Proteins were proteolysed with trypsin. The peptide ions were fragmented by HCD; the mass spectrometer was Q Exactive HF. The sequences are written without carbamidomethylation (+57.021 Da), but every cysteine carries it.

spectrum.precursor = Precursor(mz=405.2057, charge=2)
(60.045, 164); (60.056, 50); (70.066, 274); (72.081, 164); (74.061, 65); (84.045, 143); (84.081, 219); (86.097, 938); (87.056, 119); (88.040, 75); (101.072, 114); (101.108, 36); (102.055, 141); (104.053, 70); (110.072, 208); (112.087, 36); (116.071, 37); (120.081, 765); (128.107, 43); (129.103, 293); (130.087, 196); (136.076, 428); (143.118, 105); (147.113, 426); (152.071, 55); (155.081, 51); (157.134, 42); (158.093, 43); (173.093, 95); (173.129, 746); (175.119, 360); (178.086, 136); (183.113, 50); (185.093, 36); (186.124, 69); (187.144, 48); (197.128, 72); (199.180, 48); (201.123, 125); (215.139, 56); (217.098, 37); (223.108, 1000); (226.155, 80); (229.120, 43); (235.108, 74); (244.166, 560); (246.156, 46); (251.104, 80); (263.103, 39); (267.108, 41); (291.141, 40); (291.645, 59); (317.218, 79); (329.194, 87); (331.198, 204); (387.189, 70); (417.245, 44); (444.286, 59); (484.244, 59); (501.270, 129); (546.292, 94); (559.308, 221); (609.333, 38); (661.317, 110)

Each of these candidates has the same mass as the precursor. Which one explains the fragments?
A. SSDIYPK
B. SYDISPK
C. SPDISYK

Candidate B.

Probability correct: 99%
Interpreted peaks: 60.045 a1; 70.066 Imm-P; 84.081 Imm-K-NH3; 86.097 Imm-L/I; 88.040 Imm-D; 101.108 Imm-K; 129.103 y1-H2O; 130.087 y1-NH3; 136.076 Imm-Y; 147.113 y1; 173.129 internal IS-CO; 183.113 internal IS-H2O; 185.093 internal SP; 201.123 internal IS; 223.108 a2; 226.155 y2-H2O; 229.120 internal DI; 244.166 y2; 251.104 b2; 331.198 y3; 444.286 y4; 559.308 y5